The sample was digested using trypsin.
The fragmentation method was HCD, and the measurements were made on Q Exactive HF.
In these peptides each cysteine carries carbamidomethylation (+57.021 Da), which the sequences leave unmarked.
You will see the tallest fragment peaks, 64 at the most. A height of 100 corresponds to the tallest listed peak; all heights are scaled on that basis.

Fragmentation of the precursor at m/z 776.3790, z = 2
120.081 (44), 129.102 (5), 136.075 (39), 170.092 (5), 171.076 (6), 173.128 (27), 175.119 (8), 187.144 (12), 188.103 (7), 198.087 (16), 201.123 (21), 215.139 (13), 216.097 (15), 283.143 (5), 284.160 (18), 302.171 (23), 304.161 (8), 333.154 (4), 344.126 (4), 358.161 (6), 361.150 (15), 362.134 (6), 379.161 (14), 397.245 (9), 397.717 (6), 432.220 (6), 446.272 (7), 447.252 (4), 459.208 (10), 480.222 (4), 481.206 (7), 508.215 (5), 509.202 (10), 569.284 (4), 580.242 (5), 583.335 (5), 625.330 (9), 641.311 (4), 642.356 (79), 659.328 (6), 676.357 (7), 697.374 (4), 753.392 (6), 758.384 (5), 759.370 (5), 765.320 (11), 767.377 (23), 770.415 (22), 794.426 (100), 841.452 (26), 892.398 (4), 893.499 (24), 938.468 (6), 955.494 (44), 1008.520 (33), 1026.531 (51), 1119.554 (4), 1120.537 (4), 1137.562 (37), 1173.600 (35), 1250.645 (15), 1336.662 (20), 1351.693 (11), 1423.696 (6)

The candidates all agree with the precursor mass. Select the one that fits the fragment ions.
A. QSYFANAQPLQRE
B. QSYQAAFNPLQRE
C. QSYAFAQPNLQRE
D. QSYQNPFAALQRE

A, QSYFANAQPLQRE.

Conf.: firm
Peak annotations: 120.081 (Imm-F) | 136.075 (Imm-Y) | 188.103 (a2) | 198.087 (b2-H2O) | 216.097 (b2) | 304.161 (y2) | 333.154 (int(FAN)) | 361.150 (b3-H2O) | 362.134 (b3-NH3) | 379.161 (b3) | 432.220 (y3) | 508.215 (b4-H2O) | 509.202 (b4-NH3) | 580.242 (b5-NH3) | 625.330 (y5-NH3) | 642.356 (y5) | 753.392 (y6-NH3) | 765.320 (b7-NH3) | 767.377 (precursor-H2O 2+) | 770.415 (y6) | 841.452 (y7) | 892.398 (b8-H2O) | 938.468 (y8-NH3) | 955.494 (y8) | 1008.520 (y9-H2O) | 1026.531 (y9) | 1120.537 (b10) | 1173.600 (y10) | 1336.662 (y11) | 1423.696 (y12)